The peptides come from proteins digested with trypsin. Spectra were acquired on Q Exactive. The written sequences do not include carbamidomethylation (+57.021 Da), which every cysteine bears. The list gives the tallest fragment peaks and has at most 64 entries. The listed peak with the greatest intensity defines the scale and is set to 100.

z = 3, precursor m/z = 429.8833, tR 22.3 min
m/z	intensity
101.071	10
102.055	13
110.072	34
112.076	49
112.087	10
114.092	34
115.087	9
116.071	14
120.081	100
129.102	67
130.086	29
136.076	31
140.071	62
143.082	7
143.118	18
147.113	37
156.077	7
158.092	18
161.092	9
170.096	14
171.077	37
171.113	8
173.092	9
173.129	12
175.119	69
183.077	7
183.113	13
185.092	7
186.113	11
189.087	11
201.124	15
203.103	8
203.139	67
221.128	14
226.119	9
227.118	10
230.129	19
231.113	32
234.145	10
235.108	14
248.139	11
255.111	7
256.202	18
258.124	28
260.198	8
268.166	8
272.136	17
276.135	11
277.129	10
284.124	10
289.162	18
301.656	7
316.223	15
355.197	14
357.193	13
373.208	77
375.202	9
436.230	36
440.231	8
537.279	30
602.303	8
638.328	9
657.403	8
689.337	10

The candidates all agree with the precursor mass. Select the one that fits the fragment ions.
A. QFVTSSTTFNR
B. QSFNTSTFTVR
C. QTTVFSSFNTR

QFVTSSTTFNR, choice A.

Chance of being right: 0.99
Peak annotations:
- 101.071: a1
- 112.087: immonium R-NH3
- 120.081: immonium F
- 158.092: y1-NH3
- 175.119: y1
- 248.139: a2
- 258.124: b2-H2O
- 272.136: y2-NH3
- 276.135: b2
- 289.162: y2
- 357.193: b3-H2O
- 375.202: b3
- 436.230: y3
- 537.279: y4
- 638.328: y5